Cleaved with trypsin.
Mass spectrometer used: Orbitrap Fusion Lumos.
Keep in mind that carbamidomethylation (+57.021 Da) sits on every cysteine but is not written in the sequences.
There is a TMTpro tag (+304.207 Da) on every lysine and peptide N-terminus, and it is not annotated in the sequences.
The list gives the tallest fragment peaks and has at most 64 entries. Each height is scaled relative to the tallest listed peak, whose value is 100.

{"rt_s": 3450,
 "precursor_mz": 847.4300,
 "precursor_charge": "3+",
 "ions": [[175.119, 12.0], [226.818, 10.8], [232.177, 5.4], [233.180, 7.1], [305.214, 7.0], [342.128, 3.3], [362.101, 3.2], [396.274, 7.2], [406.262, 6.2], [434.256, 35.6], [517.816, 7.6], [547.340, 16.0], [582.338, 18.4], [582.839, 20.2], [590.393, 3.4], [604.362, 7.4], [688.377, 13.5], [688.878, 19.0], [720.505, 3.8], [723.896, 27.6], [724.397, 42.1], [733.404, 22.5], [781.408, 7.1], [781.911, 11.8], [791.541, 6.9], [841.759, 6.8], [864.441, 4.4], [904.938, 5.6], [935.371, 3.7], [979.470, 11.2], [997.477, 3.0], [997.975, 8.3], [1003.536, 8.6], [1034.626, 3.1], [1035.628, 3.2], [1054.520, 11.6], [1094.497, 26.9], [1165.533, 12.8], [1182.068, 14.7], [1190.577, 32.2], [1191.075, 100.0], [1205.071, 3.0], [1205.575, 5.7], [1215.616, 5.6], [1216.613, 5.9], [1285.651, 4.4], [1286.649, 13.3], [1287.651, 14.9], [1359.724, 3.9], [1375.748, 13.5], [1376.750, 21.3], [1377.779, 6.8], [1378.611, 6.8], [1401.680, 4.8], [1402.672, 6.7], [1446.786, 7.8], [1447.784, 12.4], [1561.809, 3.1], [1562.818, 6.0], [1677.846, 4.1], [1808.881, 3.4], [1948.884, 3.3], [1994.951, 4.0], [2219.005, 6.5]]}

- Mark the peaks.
  175.119 = y1 +R, 720.505 = y3 +LK, 791.541 = y4 +A, 396.274 = y4++, 1034.626 = y6 +NE, 517.816 = y6++, 582.338 = y7++ +E, 1375.748 = y9 +PD, 688.377 = y9++, 1446.786 = y10 +A, 723.896 = y10++, 1561.809 = y11 +D, 781.408 = y11++, 997.477 = y15++, 434.256 = b1 +E, 547.340 = b2 +L, 604.362 = b3 +G, 733.404 = b4 +E, 864.441 = b5 +M, 979.470 = b6 +D, 1094.497 = b7 +D, 1165.533 = b8 +A, 590.393 = y2-NH3, 406.262 = a1, 841.759 = parent-NH3+++, 342.128 = int. PDE, 362.101 = int. MDD, 305.214 = cleaved tag, 582.839 = y7++ M+1, 688.878 = y9++ M+1, 724.397 = y10++ M+1, 781.911 = y11++ M+1, 1035.628 = y6 M+1, 1376.750 = y9 M+1, 1447.784 = y10 M+1

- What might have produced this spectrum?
  ELGEMDDAPDENEALKR
Estimated confidence: 99%

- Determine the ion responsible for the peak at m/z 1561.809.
  At m/z 1561.809: y11, corresponding to the last 11 residues (DAPDENEALKR), charge 1+.

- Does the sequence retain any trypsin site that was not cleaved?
  1 in total, after K16.